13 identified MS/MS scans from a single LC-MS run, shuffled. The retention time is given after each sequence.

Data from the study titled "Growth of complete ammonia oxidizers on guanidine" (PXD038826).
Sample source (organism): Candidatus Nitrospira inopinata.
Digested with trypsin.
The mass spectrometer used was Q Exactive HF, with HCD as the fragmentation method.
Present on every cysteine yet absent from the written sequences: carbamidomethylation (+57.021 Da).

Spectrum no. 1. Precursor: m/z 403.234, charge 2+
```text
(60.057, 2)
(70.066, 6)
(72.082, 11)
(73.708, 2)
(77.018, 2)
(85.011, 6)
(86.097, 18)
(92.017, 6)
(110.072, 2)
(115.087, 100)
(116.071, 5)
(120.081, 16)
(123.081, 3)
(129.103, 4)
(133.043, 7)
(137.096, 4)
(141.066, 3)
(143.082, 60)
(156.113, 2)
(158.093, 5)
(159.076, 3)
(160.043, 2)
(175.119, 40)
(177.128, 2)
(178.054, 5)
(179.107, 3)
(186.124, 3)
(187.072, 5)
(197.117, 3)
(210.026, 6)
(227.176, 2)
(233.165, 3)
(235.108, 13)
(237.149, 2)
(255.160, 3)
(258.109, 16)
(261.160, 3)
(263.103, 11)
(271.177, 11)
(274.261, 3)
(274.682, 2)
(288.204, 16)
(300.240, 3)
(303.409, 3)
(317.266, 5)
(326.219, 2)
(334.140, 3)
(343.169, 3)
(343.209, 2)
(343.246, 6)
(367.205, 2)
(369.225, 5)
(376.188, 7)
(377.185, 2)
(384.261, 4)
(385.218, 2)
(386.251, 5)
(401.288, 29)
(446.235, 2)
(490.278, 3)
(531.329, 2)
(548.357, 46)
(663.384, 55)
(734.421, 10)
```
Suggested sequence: AADFLLR
ID confidence: secure, 99%
Marked peaks:
175.119 → y1+
288.204 → y2+
401.288 → y3+
548.357 → y4+
274.682 → y4++
663.384 → y5+
734.421 → y6+
143.082 → b2+
258.109 → b3+
158.093 → y1-NH3+
271.177 → y2-NH3+
384.261 → y3-NH3+
531.329 → y4-NH3+
115.087 → a2+
159.076 → AD-CO internal
187.072 → AD internal
227.176 → LL internal
233.165 → FL-CO internal
235.108 → DF-CO internal
261.160 → FL internal
263.103 → DF internal
334.140 → ADF internal
376.188 → DFL internal
86.097 → imm. L/I
120.081 → imm. F
Eluted at 31.3 min

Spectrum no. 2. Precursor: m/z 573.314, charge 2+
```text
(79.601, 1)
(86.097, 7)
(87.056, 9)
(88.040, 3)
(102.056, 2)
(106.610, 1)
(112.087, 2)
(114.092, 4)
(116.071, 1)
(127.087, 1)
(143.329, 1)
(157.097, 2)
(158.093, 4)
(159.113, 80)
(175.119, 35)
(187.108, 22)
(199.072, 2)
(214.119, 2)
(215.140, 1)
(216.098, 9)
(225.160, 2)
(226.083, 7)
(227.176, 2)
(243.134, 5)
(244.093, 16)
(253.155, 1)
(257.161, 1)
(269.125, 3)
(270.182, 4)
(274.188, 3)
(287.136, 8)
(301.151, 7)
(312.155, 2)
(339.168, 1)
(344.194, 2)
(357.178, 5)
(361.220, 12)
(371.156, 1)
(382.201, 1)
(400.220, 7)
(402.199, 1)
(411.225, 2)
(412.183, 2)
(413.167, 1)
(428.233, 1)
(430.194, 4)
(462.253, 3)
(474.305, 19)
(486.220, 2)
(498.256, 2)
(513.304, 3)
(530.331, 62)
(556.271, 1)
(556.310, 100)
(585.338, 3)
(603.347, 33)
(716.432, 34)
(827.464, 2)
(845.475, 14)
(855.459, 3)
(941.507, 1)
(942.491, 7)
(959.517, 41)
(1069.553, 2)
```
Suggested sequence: SVNELELSVR
ID confidence: secure, 99%
Marked peaks:
175.119 → y1+
274.188 → y2+
361.220 → y3+
474.305 → y4+
603.347 → y5+
716.432 → y6+
845.475 → y7+
959.517 → y8+
187.108 → b2+
301.151 → b3+
430.194 → b4+
158.093 → y1-NH3+
257.161 → y2-NH3+
344.194 → y3-NH3+
585.338 → y5-H2O+
827.464 → y7-H2O+
941.507 → y8-H2O+
942.491 → y8-NH3+
412.183 → b4-H2O+
413.167 → b4-NH3+
159.113 → a2+
402.199 → a4+
214.119 → VN internal
215.140 → EL-CO internal
216.098 → NE-CO internal
226.083 → NE-H2O internal
243.134 → EL internal
244.093 → NE internal
339.168 → NEL-H2O internal
357.178 → NEL internal
486.220 → NELE internal
86.097 → imm. L/I
87.056 → imm. N
102.056 → imm. E
112.087 → imm. R-NH3
Eluted at 30.8 min

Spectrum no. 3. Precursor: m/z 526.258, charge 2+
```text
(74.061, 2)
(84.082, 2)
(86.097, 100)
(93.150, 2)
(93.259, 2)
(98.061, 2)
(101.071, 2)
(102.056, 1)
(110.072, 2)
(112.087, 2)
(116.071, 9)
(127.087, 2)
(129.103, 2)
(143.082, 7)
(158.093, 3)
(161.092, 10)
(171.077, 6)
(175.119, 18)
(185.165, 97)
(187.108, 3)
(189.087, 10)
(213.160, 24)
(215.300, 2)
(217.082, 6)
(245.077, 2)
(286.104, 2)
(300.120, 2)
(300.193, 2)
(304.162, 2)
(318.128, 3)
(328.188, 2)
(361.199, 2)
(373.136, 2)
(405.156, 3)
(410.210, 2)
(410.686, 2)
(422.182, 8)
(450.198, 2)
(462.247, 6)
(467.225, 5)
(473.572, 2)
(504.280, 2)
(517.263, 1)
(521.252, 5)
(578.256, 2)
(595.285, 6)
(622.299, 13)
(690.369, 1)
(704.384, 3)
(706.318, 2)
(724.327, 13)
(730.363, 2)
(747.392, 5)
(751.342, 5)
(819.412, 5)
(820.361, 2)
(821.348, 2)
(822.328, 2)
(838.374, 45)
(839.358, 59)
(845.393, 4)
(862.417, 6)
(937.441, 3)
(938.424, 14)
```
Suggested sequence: IVDEQYER
ID confidence: secure, 99%
Marked peaks:
175.119 → y1+
304.162 → y2+
467.225 → y3+
595.285 → y4+
724.327 → y5+
839.358 → y6+
938.424 → y7+
213.160 → b2+
328.188 → b3+
158.093 → y1-NH3+
450.198 → y3-NH3+
578.256 → y4-NH3+
706.318 → y5-H2O+
821.348 → y6-H2O+
822.328 → y6-NH3+
185.165 → a2+
300.193 → a3+
217.082 → DE-CO internal
245.077 → DE internal
373.136 → DEQ internal
86.097 → imm. L/I
101.071 → imm. Q
102.056 → imm. E
112.087 → imm. R-NH3
Eluted at 14.0 min

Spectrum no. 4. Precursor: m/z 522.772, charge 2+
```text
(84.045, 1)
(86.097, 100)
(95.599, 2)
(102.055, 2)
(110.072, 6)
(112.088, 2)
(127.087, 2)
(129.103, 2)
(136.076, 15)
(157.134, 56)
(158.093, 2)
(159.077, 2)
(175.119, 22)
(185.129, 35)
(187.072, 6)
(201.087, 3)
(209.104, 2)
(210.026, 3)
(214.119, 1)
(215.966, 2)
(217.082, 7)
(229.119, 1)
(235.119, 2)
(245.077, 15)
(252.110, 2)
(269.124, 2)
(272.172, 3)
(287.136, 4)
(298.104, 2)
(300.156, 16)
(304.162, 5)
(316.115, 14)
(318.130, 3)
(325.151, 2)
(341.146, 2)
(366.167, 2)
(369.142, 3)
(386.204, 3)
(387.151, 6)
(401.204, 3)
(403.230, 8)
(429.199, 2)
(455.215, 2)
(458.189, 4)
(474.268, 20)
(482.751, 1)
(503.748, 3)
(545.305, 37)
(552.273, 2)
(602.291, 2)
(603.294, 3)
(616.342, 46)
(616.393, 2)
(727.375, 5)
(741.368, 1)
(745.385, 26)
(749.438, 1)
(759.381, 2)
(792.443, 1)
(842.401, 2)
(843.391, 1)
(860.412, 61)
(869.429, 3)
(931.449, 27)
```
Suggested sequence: LADEAAAVER
ID confidence: secure, 99%
Marked peaks:
175.119 → y1+
304.162 → y2+
403.230 → y3+
474.268 → y4+
545.305 → y5+
616.342 → y6+
745.385 → y7+
860.412 → y8+
931.449 → y9+
185.129 → b2+
300.156 → b3+
429.199 → b4+
158.093 → y1-NH3+
287.136 → y2-NH3+
386.204 → y3-NH3+
727.375 → y7-H2O+
842.401 → y8-H2O+
843.391 → y8-NH3+
157.134 → a2+
401.204 → a4+
159.077 → AD-CO internal
187.072 → AD internal
201.087 → EA internal
214.119 → AAA internal
217.082 → DE-CO internal
229.119 → VE internal
245.077 → DE internal
298.104 → ADE-H2O internal
316.115 → ADE internal
387.151 → ADEA internal
84.045 → imm. E-H2O
86.097 → imm. L/I
102.055 → imm. E
112.088 → imm. R-NH3
Eluted at 16.1 min

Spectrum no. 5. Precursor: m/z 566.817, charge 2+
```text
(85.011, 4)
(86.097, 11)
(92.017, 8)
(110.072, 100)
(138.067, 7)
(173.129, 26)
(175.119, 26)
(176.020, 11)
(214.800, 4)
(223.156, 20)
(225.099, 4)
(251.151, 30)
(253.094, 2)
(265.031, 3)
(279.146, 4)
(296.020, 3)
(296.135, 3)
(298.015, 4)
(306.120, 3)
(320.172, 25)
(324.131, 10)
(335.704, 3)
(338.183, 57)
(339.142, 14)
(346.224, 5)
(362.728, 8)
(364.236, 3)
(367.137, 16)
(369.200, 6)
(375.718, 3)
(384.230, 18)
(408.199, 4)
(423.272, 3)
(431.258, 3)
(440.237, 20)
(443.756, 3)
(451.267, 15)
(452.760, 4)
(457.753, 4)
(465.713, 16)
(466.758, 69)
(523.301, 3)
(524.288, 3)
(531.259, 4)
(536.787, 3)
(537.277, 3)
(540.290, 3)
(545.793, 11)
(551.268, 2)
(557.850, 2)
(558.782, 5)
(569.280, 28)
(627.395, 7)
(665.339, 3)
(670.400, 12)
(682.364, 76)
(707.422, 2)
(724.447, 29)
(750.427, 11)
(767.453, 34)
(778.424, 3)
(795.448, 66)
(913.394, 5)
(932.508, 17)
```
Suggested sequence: SIHLLEAGHR
ID confidence: secure, 99%
Marked peaks:
175.119 → y1+
369.200 → y3+
440.237 → y4+
569.280 → y5+
682.364 → y6+
795.448 → y7+
932.508 → y8+
466.758 → y8++
523.301 → y9++
338.183 → b3+
451.267 → b4+
551.268 → y5-H2O+
665.339 → y6-NH3+
778.424 → y7-NH3+
457.753 → y8-H2O++
320.172 → b3-H2O+
173.129 → a2+
423.272 → a4+
223.156 → IH-CO internal
251.151 → IH internal
364.236 → IHL internal
86.097 → imm. L/I
110.072 → imm. H
Eluted at 15.1 min

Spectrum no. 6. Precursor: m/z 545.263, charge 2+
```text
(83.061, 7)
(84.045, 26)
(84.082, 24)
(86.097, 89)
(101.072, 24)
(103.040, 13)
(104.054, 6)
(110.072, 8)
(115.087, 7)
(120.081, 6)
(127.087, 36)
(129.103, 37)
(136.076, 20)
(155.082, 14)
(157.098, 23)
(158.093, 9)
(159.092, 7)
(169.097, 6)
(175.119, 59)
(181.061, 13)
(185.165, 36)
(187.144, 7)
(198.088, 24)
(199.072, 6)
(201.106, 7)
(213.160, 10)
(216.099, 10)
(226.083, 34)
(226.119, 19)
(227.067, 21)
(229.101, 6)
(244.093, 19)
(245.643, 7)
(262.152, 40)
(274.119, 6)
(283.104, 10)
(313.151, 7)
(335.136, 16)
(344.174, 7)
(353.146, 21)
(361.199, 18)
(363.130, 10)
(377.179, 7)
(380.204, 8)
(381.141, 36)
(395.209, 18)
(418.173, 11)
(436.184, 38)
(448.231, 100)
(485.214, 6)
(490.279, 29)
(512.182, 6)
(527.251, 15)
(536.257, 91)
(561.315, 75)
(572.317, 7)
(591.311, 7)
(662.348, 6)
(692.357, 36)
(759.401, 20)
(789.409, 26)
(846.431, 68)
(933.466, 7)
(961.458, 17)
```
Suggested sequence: QDGPMLSWR
ID confidence: secure, 99%
Marked peaks:
175.119 → y1+
361.199 → y2+
448.231 → y3+
561.315 → y4+
692.357 → y5+
789.409 → y6+
395.209 → y6++
846.431 → y7+
961.458 → y8+
244.093 → b2+
158.093 → y1-NH3+
344.174 → y2-NH3+
226.083 → b2-H2O+
227.067 → b2-NH3+
283.104 → b3-H2O+
381.141 → b4-NH3+
512.182 → b5-NH3+
101.072 → a1+
216.099 → a2+
536.257 → prec-H2O++
127.087 → GP-CO internal
155.082 → GP internal
201.106 → PM-CO internal
229.101 → PM internal
274.119 → SW internal
84.045 → imm. Q-NH3
86.097 → imm. L/I
104.054 → imm. M
159.092 → imm. W
Eluted at 34.9 min

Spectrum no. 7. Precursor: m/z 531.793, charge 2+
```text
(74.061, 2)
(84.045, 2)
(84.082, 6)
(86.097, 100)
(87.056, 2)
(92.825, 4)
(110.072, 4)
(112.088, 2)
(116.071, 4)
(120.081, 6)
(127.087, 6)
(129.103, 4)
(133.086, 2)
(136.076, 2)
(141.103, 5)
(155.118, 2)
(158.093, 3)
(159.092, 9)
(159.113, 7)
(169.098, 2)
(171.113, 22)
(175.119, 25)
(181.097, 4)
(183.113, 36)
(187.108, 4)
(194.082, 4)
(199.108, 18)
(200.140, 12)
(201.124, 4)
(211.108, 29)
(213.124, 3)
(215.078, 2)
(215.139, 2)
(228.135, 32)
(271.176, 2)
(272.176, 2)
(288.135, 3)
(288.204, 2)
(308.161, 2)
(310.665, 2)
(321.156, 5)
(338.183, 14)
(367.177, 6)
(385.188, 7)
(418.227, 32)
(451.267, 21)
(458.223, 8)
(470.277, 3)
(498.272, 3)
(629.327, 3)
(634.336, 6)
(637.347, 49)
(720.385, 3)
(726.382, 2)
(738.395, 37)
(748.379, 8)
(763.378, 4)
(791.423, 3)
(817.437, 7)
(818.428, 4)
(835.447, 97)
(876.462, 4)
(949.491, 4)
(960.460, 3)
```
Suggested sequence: LNPTWIYR
ID confidence: secure, 99%
Marked peaks:
175.119 → y1+
338.183 → y2+
451.267 → y3+
637.347 → y4+
738.395 → y5+
835.447 → y6+
418.227 → y6++
949.491 → y7+
228.135 → b2+
158.093 → y1-NH3+
321.156 → y2-NH3+
310.665 → y4-NH3++
720.385 → y5-H2O+
817.437 → y6-H2O+
818.428 → y6-NH3+
211.108 → b2-NH3+
308.161 → b3-NH3+
200.140 → a2+
171.113 → PT-CO internal
181.097 → PT-H2O internal
199.108 → PT internal
288.135 → TW internal
367.177 → PTW-H2O internal
385.188 → PTW internal
498.272 → PTWI internal
74.061 → imm. T
86.097 → imm. L/I
87.056 → imm. N
112.088 → imm. R-NH3
136.076 → imm. Y
159.092 → imm. W
Eluted at 35.3 min

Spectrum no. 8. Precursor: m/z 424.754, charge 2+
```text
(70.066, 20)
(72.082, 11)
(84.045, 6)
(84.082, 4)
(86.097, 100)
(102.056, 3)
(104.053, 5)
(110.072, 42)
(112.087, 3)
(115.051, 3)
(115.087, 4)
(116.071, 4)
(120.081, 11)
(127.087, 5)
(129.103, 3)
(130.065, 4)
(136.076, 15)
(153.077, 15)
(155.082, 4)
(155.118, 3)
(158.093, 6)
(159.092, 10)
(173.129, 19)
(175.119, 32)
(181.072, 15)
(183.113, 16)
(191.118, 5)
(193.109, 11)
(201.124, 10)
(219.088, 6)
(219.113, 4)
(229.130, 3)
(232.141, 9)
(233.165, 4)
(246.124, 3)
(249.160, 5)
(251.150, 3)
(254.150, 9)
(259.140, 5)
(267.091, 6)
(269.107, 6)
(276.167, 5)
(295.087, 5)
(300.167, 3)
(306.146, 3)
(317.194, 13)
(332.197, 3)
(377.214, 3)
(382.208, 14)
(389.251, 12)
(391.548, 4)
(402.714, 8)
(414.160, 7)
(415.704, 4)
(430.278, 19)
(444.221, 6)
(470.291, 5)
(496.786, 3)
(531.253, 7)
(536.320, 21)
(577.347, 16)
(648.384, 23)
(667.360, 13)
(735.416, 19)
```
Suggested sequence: LSAFIAAR
ID confidence: secure, 99%
Marked peaks:
175.119 → y1+
317.194 → y3+
430.278 → y4+
577.347 → y5+
648.384 → y6+
735.416 → y7+
201.124 → b2+
158.093 → y1-NH3+
229.130 → y2-NH3+
300.167 → y3-NH3+
183.113 → b2-H2O+
254.150 → b3-H2O+
173.129 → a2+
191.118 → AF-CO internal
219.113 → AF internal
306.146 → SAF internal
332.197 → AFI internal
86.097 → imm. L/I
112.087 → imm. R-NH3
120.081 → imm. F
Eluted at 25.5 min

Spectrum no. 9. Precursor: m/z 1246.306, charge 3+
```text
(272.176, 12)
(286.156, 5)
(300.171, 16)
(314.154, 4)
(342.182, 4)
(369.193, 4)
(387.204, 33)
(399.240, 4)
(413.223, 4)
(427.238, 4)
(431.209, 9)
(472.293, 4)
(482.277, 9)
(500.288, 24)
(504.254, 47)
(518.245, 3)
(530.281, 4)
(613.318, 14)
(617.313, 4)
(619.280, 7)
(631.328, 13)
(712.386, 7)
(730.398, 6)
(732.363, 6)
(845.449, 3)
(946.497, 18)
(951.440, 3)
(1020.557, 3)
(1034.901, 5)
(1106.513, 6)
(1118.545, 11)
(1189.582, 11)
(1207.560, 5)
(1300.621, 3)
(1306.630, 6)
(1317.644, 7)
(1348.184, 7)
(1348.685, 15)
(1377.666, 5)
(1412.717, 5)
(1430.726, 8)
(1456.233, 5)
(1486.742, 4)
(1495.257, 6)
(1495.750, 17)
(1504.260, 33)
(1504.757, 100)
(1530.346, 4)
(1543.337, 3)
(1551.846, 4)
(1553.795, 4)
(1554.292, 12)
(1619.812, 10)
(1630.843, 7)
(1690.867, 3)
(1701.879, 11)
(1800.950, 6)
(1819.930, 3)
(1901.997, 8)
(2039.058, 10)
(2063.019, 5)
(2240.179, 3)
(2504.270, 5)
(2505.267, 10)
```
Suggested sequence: TVWIMVPSGAPTEETVHTVASLLQAGDTIIDGGNTR
ID confidence: secure, 99%
Marked peaks:
504.254 → y5+
619.280 → y6+
732.363 → y7+
845.449 → y8+
946.497 → y9+
1118.545 → y11+
1189.582 → y12+
1317.644 → y13+
1430.726 → y14+
1630.843 → y16+
1701.879 → y17+
1800.950 → y18+
1901.997 → y19+
2039.058 → y20+
1348.184 → y26++
1504.260 → y30++
1553.795 → y31++
387.204 → b3+
500.288 → b4+
631.328 → b5+
730.398 → b6+
1300.621 → y13-NH3+
1412.717 → y14-H2O+
1495.257 → y30-H2O++
1495.750 → y30-NH3++
369.193 → b3-H2O+
482.277 → b4-H2O+
613.318 → b5-H2O+
712.386 → b6-H2O+
472.293 → a4+
272.176 → WI-CO internal
286.156 → VW internal
300.171 → WI internal
399.240 → VWI internal
431.209 → WIM internal
530.281 → VWIM internal
1348.685 → y26++ isotope
1504.757 → y30++ isotope
1554.292 → y31++ isotope
Eluted at 80.0 min

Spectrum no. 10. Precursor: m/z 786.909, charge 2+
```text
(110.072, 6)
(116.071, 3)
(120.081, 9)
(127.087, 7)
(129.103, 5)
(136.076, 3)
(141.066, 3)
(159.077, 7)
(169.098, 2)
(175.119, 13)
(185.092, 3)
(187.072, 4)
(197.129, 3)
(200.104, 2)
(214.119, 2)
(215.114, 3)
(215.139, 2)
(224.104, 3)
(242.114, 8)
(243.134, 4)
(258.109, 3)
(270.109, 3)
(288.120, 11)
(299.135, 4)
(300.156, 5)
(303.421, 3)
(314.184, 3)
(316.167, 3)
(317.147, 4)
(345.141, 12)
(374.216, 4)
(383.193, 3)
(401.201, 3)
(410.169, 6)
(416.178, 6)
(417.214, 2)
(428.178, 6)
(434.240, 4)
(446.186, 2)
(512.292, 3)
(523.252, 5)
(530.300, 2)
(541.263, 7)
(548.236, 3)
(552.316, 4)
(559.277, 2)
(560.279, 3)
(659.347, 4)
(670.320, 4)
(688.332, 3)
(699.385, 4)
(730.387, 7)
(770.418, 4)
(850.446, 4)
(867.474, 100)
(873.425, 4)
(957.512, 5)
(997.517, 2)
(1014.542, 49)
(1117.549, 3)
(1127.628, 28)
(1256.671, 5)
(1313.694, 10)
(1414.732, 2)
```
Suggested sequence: GTTGELFPAFTLYR
ID confidence: secure, 99%
Marked peaks:
175.119 → y1+
552.316 → y4+
699.385 → y5+
770.418 → y6+
867.474 → y7+
434.240 → y7++
1014.542 → y8+
1127.628 → y9+
1256.671 → y10+
1313.694 → y11+
1414.732 → y12+
159.077 → b2+
317.147 → b4+
446.186 → b5+
559.277 → b6+
850.446 → y7-NH3+
997.517 → y8-NH3+
141.066 → b2-H2O+
242.114 → b3-H2O+
299.135 → b4-H2O+
428.178 → b5-H2O+
541.263 → b6-H2O+
688.332 → b7-H2O+
169.098 → PA internal
187.072 → GE internal
197.129 → TL-H2O internal
215.139 → TL internal
243.134 → EL internal
270.109 → TGE-H2O internal
288.120 → TGE internal
300.156 → GEL internal
316.167 → FPA internal
401.201 → TGEL internal
417.214 → PAFT internal
530.300 → PAFTL internal
120.081 → imm. F
136.076 → imm. Y
Eluted at 57.4 min

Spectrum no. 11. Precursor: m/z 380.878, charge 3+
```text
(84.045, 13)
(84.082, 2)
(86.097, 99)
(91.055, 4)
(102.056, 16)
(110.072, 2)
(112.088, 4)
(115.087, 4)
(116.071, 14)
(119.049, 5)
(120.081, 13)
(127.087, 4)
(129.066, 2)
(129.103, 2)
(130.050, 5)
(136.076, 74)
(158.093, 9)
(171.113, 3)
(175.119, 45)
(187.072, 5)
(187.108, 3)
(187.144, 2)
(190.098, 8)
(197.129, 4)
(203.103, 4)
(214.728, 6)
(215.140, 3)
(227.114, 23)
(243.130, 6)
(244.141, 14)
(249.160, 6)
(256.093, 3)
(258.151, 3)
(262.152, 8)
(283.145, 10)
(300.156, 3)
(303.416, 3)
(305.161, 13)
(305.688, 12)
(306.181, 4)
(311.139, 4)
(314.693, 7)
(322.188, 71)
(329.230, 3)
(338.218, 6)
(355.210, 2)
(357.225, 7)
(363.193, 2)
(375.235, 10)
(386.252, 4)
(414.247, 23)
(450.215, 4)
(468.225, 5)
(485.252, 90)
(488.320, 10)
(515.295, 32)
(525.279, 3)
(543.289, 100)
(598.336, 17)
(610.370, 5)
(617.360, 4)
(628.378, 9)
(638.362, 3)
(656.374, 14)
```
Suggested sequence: SRLGELYFR
ID confidence: secure, 99%
Marked peaks:
175.119 → y1+
322.188 → y2+
485.252 → y3+
243.130 → y3++
598.336 → y4+
244.141 → b2+
357.225 → b3+
414.247 → b4+
543.289 → b5+
656.374 → b6+
158.093 → y1-NH3+
305.161 → y2-NH3+
468.225 → y3-NH3+
227.114 → b2-NH3+
525.279 → b5-H2O+
638.362 → b6-H2O+
329.230 → a3+
386.252 → a4+
515.295 → a5+
628.378 → a6+
171.113 → LG internal
187.072 → GE internal
283.145 → YF-CO internal
300.156 → LGE internal
311.139 → YF internal
84.045 → imm. E-H2O
86.097 → imm. L/I
102.056 → imm. E
112.088 → imm. R-NH3
120.081 → imm. F
136.076 → imm. Y
Eluted at 27.9 min

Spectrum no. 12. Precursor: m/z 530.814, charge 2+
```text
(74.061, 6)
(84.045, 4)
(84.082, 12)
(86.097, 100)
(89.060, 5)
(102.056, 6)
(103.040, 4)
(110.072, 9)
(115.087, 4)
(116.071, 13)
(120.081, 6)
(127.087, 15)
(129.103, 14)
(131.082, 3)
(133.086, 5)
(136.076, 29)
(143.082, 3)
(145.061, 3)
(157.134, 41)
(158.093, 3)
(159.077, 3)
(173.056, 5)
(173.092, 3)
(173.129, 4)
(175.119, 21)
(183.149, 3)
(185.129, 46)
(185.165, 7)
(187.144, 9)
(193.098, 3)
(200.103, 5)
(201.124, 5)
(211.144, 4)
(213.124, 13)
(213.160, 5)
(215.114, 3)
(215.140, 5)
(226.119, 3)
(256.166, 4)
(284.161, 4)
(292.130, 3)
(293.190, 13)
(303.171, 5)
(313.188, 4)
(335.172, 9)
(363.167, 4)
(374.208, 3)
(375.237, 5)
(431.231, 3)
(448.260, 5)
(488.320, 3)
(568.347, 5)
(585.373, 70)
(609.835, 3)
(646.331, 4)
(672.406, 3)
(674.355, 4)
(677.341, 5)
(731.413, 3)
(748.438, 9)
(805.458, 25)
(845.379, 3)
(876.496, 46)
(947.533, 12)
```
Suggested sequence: LAAGYPLSIR
ID confidence: secure, 99%
Marked peaks:
175.119 → y1+
375.237 → y3+
488.320 → y4+
585.373 → y5+
293.190 → y5++
748.438 → y6+
805.458 → y7+
876.496 → y8+
947.533 → y9+
185.129 → b2+
256.166 → b3+
313.188 → b4+
158.093 → y1-NH3+
568.347 → y5-NH3+
731.413 → y6-NH3+
157.134 → a2+
115.087 → AA-CO internal
143.082 → AA internal
173.129 → LS-CO internal
183.149 → PL-CO internal
200.103 → AAG internal
201.124 → LS internal
211.144 → PL internal
292.130 → AGY internal
363.167 → AAGY internal
374.208 → YPL internal
431.231 → GYPL internal
86.097 → imm. L/I
136.076 → imm. Y
Eluted at 34.0 min

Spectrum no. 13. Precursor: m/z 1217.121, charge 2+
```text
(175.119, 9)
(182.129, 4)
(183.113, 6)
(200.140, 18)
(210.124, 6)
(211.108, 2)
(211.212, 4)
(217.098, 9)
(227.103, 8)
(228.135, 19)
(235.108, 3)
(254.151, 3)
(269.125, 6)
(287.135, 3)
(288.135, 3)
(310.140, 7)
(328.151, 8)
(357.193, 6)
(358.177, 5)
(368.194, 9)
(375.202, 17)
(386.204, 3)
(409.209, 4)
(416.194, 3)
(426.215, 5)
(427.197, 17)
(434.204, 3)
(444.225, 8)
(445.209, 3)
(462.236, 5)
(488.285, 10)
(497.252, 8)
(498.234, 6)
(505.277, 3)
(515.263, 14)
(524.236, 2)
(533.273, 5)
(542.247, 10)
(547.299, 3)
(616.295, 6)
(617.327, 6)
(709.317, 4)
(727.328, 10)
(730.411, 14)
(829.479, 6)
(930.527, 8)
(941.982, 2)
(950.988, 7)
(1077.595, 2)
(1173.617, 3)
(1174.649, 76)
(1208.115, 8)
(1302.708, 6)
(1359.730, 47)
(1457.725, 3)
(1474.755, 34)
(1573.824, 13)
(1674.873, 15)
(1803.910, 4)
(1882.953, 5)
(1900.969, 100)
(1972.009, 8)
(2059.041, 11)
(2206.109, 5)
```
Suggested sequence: QVFSAPETVDGQPFTVLELAER
ID confidence: secure, 99%
Marked peaks:
175.119 → y1+
488.285 → y4+
617.327 → y5+
730.411 → y6+
829.479 → y7+
930.527 → y8+
1077.595 → y9+
1174.649 → y10+
1302.708 → y11+
1359.730 → y12+
1474.755 → y13+
1573.824 → y14+
1674.873 → y15+
1803.910 → y16+
1900.969 → y17+
950.988 → y17++
1972.009 → y18+
2206.109 → y20+
228.135 → b2+
375.202 → b3+
462.236 → b4+
533.273 → b5+
2059.041 → b19+
287.135 → y2-NH3+
1457.725 → y13-NH3+
1882.953 → y17-H2O+
941.982 → y17-H2O++
210.124 → b2-H2O+
211.108 → b2-NH3+
357.193 → b3-H2O+
358.177 → b3-NH3+
444.225 → b4-H2O+
445.209 → b4-NH3+
515.263 → b5-H2O+
200.140 → a2+
505.277 → a5+
1208.115 → prec-H2O++
217.098 → FS-H2O internal
227.103 → PE internal
235.108 → FS internal
310.140 → PET-H2O internal
328.151 → PET internal
542.247 → PETVD internal
Eluted at 63.0 min